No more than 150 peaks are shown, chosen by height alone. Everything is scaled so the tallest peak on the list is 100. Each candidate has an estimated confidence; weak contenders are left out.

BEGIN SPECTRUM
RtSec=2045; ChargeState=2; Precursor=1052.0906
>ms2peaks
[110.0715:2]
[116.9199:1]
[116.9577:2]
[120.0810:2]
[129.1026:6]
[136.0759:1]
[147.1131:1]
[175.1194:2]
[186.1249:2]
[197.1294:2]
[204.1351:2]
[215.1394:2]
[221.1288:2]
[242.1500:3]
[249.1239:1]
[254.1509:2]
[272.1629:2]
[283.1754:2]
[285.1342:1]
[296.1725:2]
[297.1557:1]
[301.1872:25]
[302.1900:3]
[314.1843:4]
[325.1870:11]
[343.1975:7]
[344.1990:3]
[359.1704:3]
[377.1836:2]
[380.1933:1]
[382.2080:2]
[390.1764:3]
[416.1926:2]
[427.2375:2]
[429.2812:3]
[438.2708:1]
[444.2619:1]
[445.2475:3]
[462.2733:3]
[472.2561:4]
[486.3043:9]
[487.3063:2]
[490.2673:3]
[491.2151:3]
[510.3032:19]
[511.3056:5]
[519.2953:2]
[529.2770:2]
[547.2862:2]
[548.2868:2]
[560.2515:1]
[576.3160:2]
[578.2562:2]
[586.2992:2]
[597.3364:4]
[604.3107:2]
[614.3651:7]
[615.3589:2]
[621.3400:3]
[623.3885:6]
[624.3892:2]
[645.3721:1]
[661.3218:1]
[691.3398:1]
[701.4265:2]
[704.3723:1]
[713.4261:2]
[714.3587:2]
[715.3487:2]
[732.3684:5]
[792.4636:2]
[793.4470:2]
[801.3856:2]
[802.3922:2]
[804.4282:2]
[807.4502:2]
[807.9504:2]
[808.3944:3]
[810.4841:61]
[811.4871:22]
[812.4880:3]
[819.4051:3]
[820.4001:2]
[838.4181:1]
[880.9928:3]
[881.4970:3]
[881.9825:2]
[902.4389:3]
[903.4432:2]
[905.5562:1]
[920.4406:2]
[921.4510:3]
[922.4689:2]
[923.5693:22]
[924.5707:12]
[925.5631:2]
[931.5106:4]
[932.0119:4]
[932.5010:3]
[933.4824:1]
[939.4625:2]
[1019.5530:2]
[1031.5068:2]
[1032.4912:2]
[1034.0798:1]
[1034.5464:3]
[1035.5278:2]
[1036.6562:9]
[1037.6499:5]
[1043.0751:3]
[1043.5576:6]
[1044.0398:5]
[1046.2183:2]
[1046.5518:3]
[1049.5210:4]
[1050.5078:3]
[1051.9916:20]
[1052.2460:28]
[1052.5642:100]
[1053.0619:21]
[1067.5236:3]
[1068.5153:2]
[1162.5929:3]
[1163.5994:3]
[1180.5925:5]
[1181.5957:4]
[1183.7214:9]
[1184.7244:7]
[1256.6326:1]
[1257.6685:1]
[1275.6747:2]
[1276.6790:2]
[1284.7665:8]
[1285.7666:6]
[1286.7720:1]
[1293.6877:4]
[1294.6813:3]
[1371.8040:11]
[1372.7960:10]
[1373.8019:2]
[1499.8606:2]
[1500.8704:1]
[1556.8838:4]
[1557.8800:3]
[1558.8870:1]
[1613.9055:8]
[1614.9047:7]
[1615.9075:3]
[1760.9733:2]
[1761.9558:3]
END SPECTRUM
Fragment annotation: {"147.1131": "y1", "204.1351": "y2", "301.1872": "y3", "429.2812": "y4", "486.3043": "y5", "614.3651": "y6", "713.4261": "y7", "810.4841": "y8", "923.5693": "y9", "1036.6562": "y10", "1183.7214": "y11", "1284.7665": "y12", "1371.8040": "y13", "1499.8606": "y14", "1556.8838": "y15", "1613.9055": "y16", "807.4502": "y16 2+", "1760.9733": "y17", "880.9928": "y17 2+", "931.5106": "y18 2+", "242.1500": "b3", "343.1975": "b4", "490.2673": "b5", "547.2862": "b6", "604.3107": "b7", "732.3684": "b8", "819.4051": "b9", "920.4406": "b10", "1067.5236": "b11", "1180.5925": "b12", "1293.6877": "b13", "129.1026": "y1-H2O", "186.1249": "y2-H2O", "283.1754": "y3-H2O", "597.3364": "y6-NH3", "325.1870": "b4-H2O", "472.2561": "b5-H2O", "529.2770": "b6-H2O", "586.2992": "b7-H2O", "714.3587": "b8-H2O", "715.3487": "b8-NH3", "801.3856": "b9-H2O", "902.4389": "b10-H2O", "1162.5929": "b12-H2O", "1275.6747": "b13-H2O", "462.2733": "a5", "519.2953": "a6", "576.3160": "a7", "704.3723": "a8", "1043.0751": "parent-H2O 2+", "197.1294": "int(PV)", "215.1394": "int(IT)", "221.1288": "int(TF-CO)", "249.1239": "int(TF)", "254.1509": "int(GIT-H2O)", "272.1629": "int(GIT)", "314.1843": "int(QGK)", "382.2080": "int(PVQG)", "390.1764": "int(FGGQ)", "438.2708": "int(LPVQ)", "510.3032": "int(PVQGK)", "120.0810": "Imm-F", "302.1900": "y3 isotope", "344.1990": "b4 isotope", "487.3063": "y5 isotope", "511.3056": "int(PVQGK) isotope", "807.9504": "y16 2+ isotope", "811.4871": "y8 isotope", "812.4880": "y8 2nd isotope", "881.4970": "y17 2+ isotope", "903.4432": "b10-H2O isotope", "924.5707": "y9 isotope", "932.0119": "y18 2+ isotope", "1163.5994": "b12-H2O isotope", "1181.5957": "b12 isotope", "1184.7244": "y11 isotope", "1276.6790": "b13-H2O isotope", "1285.7666": "y12 isotope", "1286.7720": "y12 2nd isotope", "1294.6813": "b13 isotope", "1372.7960": "y13 isotope", "1373.8019": "y13 2nd isotope", "1500.8704": "y14 isotope", "1557.8800": "y15 isotope", "1558.8870": "y15 2nd isotope", "1614.9047": "y16 isotope", "1615.9075": "y16 2nd isotope"}
Top candidate: AGITFGGQSTFILPVQGKPGK
Conf.: 99%
Monoisotopic mass: 2102.1524 Da
Precursor error: +6.8 ppm
Intensity explained: 60%
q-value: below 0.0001
Measured neutral mass: 2102.167 Da

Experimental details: Organism(s): Akkermansia muciniphila ATCC BAA-835. The peptides result from digestion with trypsin. Fragmentation by HCD; spectra measured on Orbitrap Exploris 480.